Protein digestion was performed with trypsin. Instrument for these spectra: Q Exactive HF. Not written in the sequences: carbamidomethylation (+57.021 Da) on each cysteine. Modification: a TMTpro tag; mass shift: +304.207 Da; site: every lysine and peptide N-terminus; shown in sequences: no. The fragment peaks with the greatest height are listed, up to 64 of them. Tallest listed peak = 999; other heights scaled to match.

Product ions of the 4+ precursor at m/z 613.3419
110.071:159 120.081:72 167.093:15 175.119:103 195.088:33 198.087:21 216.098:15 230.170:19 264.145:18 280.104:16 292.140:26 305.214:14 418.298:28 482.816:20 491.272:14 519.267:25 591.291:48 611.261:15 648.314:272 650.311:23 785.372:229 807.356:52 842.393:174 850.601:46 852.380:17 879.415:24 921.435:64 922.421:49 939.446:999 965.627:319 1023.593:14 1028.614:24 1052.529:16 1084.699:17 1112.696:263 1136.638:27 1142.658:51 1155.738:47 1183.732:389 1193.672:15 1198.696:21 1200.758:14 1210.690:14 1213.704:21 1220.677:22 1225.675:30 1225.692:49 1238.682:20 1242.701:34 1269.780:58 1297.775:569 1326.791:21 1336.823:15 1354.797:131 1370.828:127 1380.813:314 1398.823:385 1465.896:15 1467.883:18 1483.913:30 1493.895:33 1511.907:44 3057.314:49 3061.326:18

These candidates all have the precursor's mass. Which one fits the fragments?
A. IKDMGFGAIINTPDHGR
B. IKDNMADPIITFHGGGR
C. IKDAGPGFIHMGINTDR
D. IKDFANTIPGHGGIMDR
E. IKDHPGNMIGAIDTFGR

D = IKDFANTIPGHGGIMDR.

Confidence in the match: almost certain, 99%
Explained peaks: 175.119 y1; 591.291 y5; 648.314 y6; 785.372 y7; 842.393 y8; 939.446 y9; 1052.529 y10; 418.298 b1; 850.601 b2; 965.627 b3; 1112.696 b4; 1183.732 b5; 1297.775 b6; 1398.823 b7; 1511.907 b8; 921.435 y9-H2O; 922.421 y9-NH3; 1380.813 b7-H2O; 1493.895 b8-H2O; 1084.699 a4; 1155.738 a5; 1269.780 a6; 1370.828 a7; 1483.913 a8; 1225.675 precursor^2; 167.093 internal GH-CO; 195.088 internal GH; 198.087 internal NT-H2O; 216.098 internal NT; 292.140 internal PGH; 519.267 internal PGHGGI; 110.071 immonium H; 120.081 immonium F; 305.214 whole tag